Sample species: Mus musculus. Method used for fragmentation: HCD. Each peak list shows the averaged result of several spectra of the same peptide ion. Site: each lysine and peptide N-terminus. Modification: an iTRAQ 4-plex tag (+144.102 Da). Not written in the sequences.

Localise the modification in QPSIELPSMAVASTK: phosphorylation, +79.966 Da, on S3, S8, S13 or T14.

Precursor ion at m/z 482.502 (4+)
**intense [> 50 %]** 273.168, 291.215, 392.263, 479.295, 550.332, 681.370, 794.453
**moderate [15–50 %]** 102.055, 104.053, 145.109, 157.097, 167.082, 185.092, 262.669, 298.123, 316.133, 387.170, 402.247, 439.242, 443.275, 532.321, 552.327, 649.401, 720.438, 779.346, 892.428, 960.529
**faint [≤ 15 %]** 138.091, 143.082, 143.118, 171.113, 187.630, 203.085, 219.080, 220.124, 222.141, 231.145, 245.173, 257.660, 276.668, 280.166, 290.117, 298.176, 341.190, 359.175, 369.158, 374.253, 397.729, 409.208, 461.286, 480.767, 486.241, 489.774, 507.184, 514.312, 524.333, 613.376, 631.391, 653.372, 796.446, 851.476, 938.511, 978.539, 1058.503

Supporting ion data: b5 at 779.346, b6 at 892.428 and y8 at 938.511. Fit: S3, not S8. Putting the modification on S3 matches y3 at 479.295, y4 at 550.332 and b5 at 779.346; putting it on S13 does not. The evidence from y2 at 392.263, y3 at 479.295 and y4 at 550.332 fits S3 and not T14. Position of the modification: S3. Written out: QPS[Phospho]IELPSMAVASTK.

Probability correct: 0.99
Assignments:
291.22	y1
392.26	y2
479.30	y3
550.33	y4
649.40	y5
720.44	y6
851.48	y7
938.51	y8
273.17	b1
779.35	b5
892.43	b6
374.25	y2-H2O
187.63	y2-H2O 2+
461.29	y3-H2O
231.15	y3-H2O 2+
532.32	y4-H2O
631.39	y5-H2O
439.24	b3-H3PO4
552.33	b4-H3PO4
681.37	b5-H3PO4
794.45	b6-H3PO4
978.54	b8-H3PO4
1058.50	b8-H2O
245.17	a1
143.12	int AV-CO
157.10	int PS-CO
167.08	int PS-H2O
171.11	int AV
185.09	int PS
203.09	int MA
219.08	int SM
280.17	int LPS-H2O
290.12	int SMA
298.12	int PSM-H2O
298.18	int LPS
316.13	int PSM
387.17	int PSMA
486.24	int PSMAV
507.18	int PS[Phospho]IE
102.06	immonium E
104.05	immonium M
145.11	intact tag